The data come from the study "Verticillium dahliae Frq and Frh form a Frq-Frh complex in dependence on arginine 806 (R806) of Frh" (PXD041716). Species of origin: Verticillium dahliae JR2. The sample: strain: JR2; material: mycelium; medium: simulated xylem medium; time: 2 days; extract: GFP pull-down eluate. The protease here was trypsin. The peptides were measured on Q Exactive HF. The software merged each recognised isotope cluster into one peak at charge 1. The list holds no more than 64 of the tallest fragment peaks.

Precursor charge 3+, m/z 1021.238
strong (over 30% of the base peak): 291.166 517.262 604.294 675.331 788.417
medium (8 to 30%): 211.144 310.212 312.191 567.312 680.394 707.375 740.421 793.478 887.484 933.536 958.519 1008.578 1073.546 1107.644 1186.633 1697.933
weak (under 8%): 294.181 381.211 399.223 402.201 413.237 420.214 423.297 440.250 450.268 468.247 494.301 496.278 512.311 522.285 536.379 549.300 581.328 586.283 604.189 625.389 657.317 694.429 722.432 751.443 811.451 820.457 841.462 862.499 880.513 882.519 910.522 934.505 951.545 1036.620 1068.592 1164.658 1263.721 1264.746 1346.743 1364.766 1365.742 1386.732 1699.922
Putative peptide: ADAPLVLLSAGVGVTPLTSILDAVLASPESK[Carbamidomethyl] (40%) / ADAPLVLLSAGVGVTPLTSILDAVLASPE[Carbamidomethyl]SK (25%) / something unlisted (35%)
Observed mass: 3060.692 Da
Fragment matches (best match): internal PL = 211.144 | y2+ = 291.166 | internal TPL-H2O = 294.181 | internal PLV = 310.212 | internal TPL = 312.191 | internal PLTS = 399.223 | y3-H2O+ = 402.201 | internal TPLT = 413.237 | y3+ = 420.214 | internal PLVL = 423.297 | a5+ = 440.250 | b5+ = 468.247 | internal PLTSI = 512.311 | y4+ = 517.262 | internal PLVLL = 536.379 | b6-H2O+ = 549.300 | b6+ = 567.312 | y5-H2O+ = 586.283 | y5+ = 604.294 | internal PLTSIL = 625.389 | y6-H2O+ = 657.317 | y6+ = 675.331 | b7+ = 680.394 | y7+ = 788.417 | b8+ = 793.478 | b9-H2O+ = 862.499 | b9+ = 880.513 | y8+ = 887.484 | b10-H2O+ = 933.536 | b10+ = 951.545 | y9+ = 958.519 | b11+ = 1008.578 | y10+ = 1073.546 | b12+ = 1107.644 | b13+ = 1164.658 | y11+ = 1186.633 | b14+ = 1263.721 | b15+ = 1364.766 | y13+ = 1386.732 | y16+ = 1697.933